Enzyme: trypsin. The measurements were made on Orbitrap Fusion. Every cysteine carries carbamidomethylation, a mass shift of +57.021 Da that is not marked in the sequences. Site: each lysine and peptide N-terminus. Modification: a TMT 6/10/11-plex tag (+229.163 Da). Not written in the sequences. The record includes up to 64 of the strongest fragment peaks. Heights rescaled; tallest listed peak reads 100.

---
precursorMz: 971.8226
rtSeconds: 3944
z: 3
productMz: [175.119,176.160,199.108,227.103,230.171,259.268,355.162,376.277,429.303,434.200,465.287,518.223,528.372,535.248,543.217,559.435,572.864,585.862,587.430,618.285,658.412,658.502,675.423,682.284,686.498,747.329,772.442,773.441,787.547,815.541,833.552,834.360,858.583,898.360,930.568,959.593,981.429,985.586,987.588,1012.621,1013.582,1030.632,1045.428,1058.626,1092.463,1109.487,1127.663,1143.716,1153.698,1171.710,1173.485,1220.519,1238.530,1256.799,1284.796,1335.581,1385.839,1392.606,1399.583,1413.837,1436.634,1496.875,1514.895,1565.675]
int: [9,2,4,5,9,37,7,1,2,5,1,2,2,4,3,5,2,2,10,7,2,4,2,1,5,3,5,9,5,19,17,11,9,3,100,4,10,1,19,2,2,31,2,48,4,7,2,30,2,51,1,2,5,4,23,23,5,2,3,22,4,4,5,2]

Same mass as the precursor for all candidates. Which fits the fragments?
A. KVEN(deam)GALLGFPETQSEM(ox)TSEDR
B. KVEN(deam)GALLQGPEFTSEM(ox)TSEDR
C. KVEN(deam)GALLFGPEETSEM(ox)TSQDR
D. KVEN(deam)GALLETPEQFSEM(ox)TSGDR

Choice D (KVEN(deam)GALLETPEQFSEM(ox)TSGDR). b and y ion matches: 9 for A, 9 for B, 9 for C and 18 for D.

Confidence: 99%
Interpreted peaks: 175.119 is y1 | 199.108 is internal TP | 227.103 is internal PE | 230.171 is whole tag | 355.162 is internal PEQ | 434.200 is y4 | 518.223 is y5-NH3 | 535.248 is y5 | 559.435 is a1 | 587.430 is b1 | 618.285 is y6-CH4SO | 658.502 is a2 | 682.284 is y6 | 686.498 is b2 | 747.329 is y7-CH4SO | 787.547 is a3 | 815.541 is b3 | 834.360 is y8-CH4SO | 898.360 is y8 | 930.568 is b4 | 959.593 is a5 | 981.429 is y9-CH4SO | 987.588 is b5 | 1030.632 is a6 | 1045.428 is y9 | 1058.626 is b6 | 1109.487 is y10-CH4SO | 1143.716 is a7 | 1153.698 is b7-H2O | 1171.710 is b7 | 1173.485 is y10 | 1238.530 is y11-CH4SO | 1256.799 is a8 | 1284.796 is b8 | 1335.581 is y12-CH4SO | 1385.839 is a9 | 1399.583 is y12 | 1413.837 is b9 | 1436.634 is y13-CH4SO | 1496.875 is b10-H2O | 1514.895 is b10 | 1565.675 is y14-CH4SO